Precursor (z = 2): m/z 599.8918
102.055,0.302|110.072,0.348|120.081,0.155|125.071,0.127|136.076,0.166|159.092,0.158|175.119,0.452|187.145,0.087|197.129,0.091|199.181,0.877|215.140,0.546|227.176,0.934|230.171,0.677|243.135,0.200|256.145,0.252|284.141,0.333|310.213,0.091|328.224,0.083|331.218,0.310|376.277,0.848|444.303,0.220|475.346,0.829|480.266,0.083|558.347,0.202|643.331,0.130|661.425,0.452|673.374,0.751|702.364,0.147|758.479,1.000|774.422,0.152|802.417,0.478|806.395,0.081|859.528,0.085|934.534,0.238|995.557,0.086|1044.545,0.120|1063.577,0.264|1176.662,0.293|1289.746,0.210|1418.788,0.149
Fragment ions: y1 (376.28), y2 (475.35), y3 (661.43), y4 (758.48), y5 (859.53), b2 (227.18), a2 (199.18), LLT-18 internal (310.21), LLT internal (328.22), Imm-W (159.09), whole tag (230.17)
Proposed sequence: LLLTPWVK(+229.16) 0.99
Modifications: a TMT 6/10/11-plex tag on K8
Monoisotopic mass: 1197.7688 Da
Precursor error: +0.2 ppm
Matched intensity: 46%
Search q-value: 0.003
Species: Homo sapiens

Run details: The sample is from Homo sapiens. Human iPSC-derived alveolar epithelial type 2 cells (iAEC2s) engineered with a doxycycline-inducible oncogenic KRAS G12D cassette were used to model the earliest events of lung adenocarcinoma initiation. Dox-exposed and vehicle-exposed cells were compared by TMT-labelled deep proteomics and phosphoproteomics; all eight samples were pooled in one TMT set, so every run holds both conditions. The sample: strain: iPSC line with NKX2-1 GFP and SFTPC tdTomato reporters; material: iPSC-derived alveolar epithelial type 2 cells; genotype: doxycycline-inducible KRAS G12D in AAVS1; extract: whole proteome; tmt mix: doxycycline vs vehicle. Protein cleavage by trypsin. Source instrument: Q Exactive HF-X. The peak lists were processed by MaxQuant, which moves fragments of known charge to their 1+ m/z.